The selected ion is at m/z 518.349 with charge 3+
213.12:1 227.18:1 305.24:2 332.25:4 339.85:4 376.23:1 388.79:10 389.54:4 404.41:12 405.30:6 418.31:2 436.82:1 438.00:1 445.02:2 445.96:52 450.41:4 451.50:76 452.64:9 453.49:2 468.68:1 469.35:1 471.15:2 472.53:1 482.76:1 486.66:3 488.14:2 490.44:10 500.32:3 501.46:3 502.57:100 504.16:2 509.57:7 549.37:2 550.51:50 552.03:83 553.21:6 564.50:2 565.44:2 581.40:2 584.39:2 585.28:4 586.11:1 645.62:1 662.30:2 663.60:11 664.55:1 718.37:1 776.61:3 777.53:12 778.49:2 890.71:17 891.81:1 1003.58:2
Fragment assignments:
b3++: 339.85
y4++: 388.79
b1: 418.31
b5++: 445.96
y1: 451.50
y1 M+1: 452.64
b6++: 502.57
y2: 550.51
b7++: 552.03
y3: 663.60
y3 M+1: 664.55
y4: 776.61
b4: 777.53
b4 M+1: 778.49
b5: 890.71
b5 M+1: 891.81
Plausible peptides:
#1 [TMTpro]-LYPVLLVK[TMTpro] 0.99
Monoisotopic mass: 1552.0249 Da
Bond coverage: 6 of 7
From protein: Large ribosomal subunit protein mL55 (Mrpl55, Q9CZ83)
Taxon: Mus musculus
Observed mass: 1552.025 Da
Order not shown by the fragments: Y2-P3

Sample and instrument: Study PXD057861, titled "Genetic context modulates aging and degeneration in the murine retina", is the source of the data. The sample was taken from Mus musculus. The sample: material: retina; mixed conditions: nine mouse strains at 4, 12 and 18 months, both sexes, plus pooled carrier channel. Proteins were subjected to digestion with trypsin. Instrument and fragmentation method: Orbitrap Eclipse, CID. Fragments were measured at unit resolution, so match them within 0.5 m/z.